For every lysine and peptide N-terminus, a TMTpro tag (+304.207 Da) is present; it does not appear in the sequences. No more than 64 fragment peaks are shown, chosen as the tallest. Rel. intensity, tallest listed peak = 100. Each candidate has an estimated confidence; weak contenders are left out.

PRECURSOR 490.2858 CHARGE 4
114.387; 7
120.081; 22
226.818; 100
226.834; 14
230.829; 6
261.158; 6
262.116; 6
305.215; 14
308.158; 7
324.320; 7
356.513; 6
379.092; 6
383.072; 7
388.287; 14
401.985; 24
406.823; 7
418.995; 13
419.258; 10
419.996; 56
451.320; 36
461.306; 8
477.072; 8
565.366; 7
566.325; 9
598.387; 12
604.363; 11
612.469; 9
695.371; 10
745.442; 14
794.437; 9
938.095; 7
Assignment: NFEVIEPNLFK
Estimated probability: 99%
Modified residues: only the fixed ones
Intensity explained: 26%
Annotation: 451.320: y1, 120.081: immonium F, 305.215: intact tag, 598.387: y2, 419.258: b1, 695.371: b3, 794.437: b4, 566.325: b2

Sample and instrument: This one is from Bdellovibrio bacteriovorus HD100. Recorded for this sample: strain: HD100 and K-12 MG1655; material: cell pellet; genotype: wild type; medium: Ca/HEPES buffer. Protein cleavage by trypsin. The peptides were measured on Orbitrap Fusion Lumos.